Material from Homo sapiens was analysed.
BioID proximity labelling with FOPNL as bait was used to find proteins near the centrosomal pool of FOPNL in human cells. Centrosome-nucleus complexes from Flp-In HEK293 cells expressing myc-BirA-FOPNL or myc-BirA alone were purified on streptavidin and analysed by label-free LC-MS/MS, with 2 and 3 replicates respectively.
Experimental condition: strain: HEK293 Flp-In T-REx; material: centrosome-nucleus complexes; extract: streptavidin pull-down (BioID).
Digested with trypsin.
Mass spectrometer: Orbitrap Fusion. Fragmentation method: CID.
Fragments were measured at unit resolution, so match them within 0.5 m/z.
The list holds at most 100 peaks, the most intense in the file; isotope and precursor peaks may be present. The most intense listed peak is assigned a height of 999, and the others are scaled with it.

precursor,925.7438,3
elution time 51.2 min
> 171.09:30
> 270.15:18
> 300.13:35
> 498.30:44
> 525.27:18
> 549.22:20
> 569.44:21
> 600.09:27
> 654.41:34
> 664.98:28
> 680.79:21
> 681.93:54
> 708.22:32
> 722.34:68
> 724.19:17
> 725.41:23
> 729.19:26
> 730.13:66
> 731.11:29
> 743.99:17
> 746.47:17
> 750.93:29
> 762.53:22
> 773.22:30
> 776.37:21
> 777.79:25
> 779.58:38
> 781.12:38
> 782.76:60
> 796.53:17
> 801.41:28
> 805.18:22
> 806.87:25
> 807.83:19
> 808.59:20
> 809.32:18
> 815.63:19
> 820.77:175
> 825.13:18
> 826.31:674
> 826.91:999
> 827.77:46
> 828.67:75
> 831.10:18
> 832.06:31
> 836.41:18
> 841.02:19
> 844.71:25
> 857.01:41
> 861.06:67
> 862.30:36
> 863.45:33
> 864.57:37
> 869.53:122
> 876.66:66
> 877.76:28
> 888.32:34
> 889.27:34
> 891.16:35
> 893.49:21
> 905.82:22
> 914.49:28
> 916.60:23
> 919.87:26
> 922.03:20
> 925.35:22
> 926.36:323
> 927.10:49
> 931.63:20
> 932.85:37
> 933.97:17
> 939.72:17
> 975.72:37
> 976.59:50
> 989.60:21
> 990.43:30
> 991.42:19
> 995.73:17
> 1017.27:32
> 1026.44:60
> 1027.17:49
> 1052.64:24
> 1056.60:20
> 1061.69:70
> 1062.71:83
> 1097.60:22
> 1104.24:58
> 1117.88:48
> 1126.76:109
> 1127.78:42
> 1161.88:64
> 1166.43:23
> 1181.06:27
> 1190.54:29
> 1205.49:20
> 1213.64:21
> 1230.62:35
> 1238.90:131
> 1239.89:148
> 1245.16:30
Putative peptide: VAEPGAEATSSTGEESGSEHPPAVPMHN
Certainty: 0.98
Modifications: none; Chemical formula: C114H175N33O46S; Monoisotopic mass: 2774.2090 Da; Explained intensity: 19%; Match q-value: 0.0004; Source protein: Ribosomal RNA processing protein 1 homolog B (RRP1B, Q14684); Location: 443-470; Peptide ends: one end was not made by the enzyme
Fragment assignments:
- y4, 498.30
- y25^2+, 1238.90
- y26^3+, 869.53
- b2, 171.09
- b3, 300.13
- b7, 654.41
- b8, 725.41
- b9 or y25^3+, 826.31